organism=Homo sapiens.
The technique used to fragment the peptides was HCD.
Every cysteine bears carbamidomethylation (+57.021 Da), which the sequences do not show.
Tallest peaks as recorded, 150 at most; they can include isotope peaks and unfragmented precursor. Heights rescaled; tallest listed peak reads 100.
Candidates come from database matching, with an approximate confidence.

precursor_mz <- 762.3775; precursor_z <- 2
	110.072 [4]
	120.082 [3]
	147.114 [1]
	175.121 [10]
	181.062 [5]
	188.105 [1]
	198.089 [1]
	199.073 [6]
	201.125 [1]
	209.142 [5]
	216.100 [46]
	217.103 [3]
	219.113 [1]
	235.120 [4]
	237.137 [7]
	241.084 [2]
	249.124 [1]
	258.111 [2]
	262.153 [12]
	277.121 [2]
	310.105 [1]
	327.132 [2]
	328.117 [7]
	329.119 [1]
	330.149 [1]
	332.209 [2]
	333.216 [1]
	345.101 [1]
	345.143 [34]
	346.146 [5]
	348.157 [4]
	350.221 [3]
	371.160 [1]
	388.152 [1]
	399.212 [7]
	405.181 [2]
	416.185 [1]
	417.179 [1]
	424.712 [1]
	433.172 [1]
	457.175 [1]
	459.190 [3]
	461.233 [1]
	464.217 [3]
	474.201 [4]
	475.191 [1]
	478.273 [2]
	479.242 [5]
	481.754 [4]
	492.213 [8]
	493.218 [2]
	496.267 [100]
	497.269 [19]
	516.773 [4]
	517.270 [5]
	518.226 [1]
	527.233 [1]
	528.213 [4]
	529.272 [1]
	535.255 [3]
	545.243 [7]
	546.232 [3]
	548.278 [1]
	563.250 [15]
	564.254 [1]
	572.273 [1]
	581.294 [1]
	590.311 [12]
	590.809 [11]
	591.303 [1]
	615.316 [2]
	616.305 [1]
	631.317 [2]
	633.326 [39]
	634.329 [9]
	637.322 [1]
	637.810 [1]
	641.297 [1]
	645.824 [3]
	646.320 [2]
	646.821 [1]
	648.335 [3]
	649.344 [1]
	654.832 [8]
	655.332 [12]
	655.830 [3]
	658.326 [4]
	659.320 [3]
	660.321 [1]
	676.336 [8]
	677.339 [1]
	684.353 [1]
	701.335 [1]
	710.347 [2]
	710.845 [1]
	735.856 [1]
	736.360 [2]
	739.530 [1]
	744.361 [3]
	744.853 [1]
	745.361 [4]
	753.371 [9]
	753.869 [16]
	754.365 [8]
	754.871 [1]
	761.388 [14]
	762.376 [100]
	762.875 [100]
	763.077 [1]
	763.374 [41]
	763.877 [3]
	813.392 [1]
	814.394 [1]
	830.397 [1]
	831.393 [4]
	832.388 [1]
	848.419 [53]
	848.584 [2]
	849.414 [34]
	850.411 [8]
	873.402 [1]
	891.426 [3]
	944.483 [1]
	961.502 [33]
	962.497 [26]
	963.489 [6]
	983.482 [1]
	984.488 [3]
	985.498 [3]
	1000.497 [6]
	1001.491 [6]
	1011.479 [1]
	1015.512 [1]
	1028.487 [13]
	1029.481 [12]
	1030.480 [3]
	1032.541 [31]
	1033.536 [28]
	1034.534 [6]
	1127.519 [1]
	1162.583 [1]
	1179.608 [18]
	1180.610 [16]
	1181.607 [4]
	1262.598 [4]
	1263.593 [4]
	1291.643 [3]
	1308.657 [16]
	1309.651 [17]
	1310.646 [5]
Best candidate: SQEFALSQHPHSR
ID confidence: 0.99
Modifications: none
Chemical formula: C65H98N22O21
Calculated mass: 1522.7277 Da
Matched intensity: 87%
Bonds covered: 10 of 12
Protein: Protein VAC14 homolog (VAC14, Q08AM6)
Precursor neutral mass: 1522.740 Da
Labelled peaks: 110.072 imm H, 120.082 imm F, 175.121 y1, 188.105 a2, 198.089 b2-H2O, 199.073 b2-NH3, 201.125 int LS, 216.100 b2, 217.103 b2 13C, 219.113 int FA, 235.120 int HP, 249.124 int EF-CO, 258.111 int QE, 262.153 y2, 277.121 int EF, 327.132 b3-H2O, 328.117 b3-NH3, 329.119 b3-NH3 13C, 330.149 int EFA-H2O, 345.143 b3, 346.146 b3 13C, 348.157 int EFA, 399.212 y3, 405.181 int QEF, 424.712 y7²⁺, 464.217 a4, 474.201 b4-H2O, 475.191 b4-NH3, 479.242 y4-NH3, 492.213 b4, 493.218 b4 13C, 496.267 y4, 497.269 y4 13C, 516.773 y9²⁺, 517.270 y9²⁺ 13C, 535.255 a5, 545.243 b5-H2O, 563.250 b5, 564.254 b5 13C, 590.311 y10²⁺, 590.809 y10²⁺ 13C, 615.316 y5-H2O, 616.305 y5-NH3, 633.326 y5, 634.329 y5 13C, 645.824 y11-H2O²⁺, 646.320 y11-H2O²⁺ 13C, 646.821 y11-H2O²⁺ 13C2, 648.335 a6, 649.344 a6 13C, 654.832 y11²⁺, 655.332 y11²⁺ 13C, 655.830 y11²⁺ 13C2, 658.326 b6-H2O, 676.336 b6, 677.339 b6 13C, 710.347 y12-NH3²⁺, 710.845 y12-NH3²⁺ 13C, 744.361 y6-NH3, 745.361 b7-H2O, 753.371 p-H2O²⁺, 753.869 p-NH3²⁺, 754.365 p-NH3²⁺ 13C, 754.871 p-NH3²⁺ 13C2, 762.376 p²⁺, 762.875 p²⁺ 13C, 763.374 p²⁺ 13C2, 763.877 p²⁺ 13C3, 831.393 y7-NH3, 848.419 y7, 891.426 b8, 944.483 y8-NH3, 961.502 y8, 962.497 y8 13C, 1000.497 a9, 1001.491 a9 13C, 1015.512 y9-NH3, 1028.487 b9, 1029.481 b9 13C, 1030.480 b9 13C2, 1032.541 y9, 1033.536 y9 13C, 1034.534 y9 13C2, 1162.583 y10-NH3, 1179.608 y10, 1180.610 y10 13C, 1181.607 y10 13C2, 1262.598 b11, 1263.593 b11 13C, 1308.657 y11, 1309.651 y11 13C, 1310.646 y11 13C2